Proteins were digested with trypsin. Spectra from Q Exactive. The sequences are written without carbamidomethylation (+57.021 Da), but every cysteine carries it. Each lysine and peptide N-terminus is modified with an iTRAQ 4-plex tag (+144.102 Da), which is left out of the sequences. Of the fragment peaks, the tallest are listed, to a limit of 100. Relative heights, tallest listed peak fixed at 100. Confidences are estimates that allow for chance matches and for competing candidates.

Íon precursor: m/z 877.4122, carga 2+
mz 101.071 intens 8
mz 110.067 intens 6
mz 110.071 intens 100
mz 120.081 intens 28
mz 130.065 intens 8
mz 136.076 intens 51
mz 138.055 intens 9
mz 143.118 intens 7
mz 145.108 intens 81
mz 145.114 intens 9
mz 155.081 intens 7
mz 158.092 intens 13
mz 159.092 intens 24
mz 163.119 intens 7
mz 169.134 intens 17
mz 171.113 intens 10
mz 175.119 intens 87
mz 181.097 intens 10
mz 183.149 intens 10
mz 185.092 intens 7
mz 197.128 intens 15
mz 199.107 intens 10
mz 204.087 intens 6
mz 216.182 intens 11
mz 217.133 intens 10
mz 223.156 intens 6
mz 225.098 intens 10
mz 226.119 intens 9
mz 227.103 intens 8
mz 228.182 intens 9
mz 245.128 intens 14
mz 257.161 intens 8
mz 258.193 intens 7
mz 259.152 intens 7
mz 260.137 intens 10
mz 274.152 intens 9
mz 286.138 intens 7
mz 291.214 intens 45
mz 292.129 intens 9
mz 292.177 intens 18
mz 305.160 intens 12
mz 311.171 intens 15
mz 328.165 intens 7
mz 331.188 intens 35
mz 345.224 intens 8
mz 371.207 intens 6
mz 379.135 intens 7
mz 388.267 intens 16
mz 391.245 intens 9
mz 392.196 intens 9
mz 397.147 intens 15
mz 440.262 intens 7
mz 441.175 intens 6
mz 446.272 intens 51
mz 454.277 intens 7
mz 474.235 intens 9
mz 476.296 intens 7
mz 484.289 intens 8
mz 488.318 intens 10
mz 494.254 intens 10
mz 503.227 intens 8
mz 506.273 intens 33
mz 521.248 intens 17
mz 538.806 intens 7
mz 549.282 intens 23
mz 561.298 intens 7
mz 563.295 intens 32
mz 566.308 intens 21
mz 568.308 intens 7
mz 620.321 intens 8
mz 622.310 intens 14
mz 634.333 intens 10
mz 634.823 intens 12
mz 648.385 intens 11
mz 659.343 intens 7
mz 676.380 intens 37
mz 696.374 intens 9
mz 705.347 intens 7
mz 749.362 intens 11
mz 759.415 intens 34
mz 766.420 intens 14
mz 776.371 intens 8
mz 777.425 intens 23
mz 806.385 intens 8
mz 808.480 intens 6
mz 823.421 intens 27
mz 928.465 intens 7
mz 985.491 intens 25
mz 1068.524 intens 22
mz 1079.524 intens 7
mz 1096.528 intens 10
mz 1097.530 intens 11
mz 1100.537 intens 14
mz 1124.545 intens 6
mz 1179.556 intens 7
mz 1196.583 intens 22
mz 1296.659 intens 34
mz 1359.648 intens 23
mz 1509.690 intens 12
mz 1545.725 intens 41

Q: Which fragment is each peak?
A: 175.119 is y1 | 566.308 is y4 | 928.465 is y7 | 985.491 is y8 | 331.188 is b1 | 494.254 is b2 | 622.310 is b3 | 158.092 is y1-NH3 | 305.160 is y2-NH3 | 549.282 is y4-NH3 | 1068.524 is y9-CH4SO | 1196.583 is y10-CH4SO | 1359.648 is y11-CH4SO | 705.347 is b4-CH4SO | 292.129 is internal-GAY | 392.196 is internal-PFF | 101.071 is imm Q | 120.081 is imm F | 136.076 is imm Y | 159.092 is imm W | 145.108 is whole tag

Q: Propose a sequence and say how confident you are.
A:
1. WYQM[Oxidation]GAYQPFFR (99%)

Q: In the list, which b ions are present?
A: b1, b2 and b3.